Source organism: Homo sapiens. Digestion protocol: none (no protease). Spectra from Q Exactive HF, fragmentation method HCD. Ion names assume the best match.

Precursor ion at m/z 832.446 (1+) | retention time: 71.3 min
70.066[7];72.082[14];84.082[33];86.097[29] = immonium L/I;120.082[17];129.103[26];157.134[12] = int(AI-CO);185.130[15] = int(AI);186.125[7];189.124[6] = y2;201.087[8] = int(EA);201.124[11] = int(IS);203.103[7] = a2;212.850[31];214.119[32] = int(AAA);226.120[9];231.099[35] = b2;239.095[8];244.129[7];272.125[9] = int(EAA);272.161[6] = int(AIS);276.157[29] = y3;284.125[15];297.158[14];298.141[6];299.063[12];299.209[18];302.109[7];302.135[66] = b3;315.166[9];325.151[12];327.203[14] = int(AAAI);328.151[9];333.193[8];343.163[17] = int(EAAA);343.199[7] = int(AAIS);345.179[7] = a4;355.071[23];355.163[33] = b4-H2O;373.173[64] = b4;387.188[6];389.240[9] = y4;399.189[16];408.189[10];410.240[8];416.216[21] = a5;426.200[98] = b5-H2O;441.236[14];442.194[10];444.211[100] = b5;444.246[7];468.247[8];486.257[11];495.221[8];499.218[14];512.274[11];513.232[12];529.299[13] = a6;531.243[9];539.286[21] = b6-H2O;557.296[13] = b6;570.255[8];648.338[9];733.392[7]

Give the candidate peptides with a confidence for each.
* TEAAAISGL: secure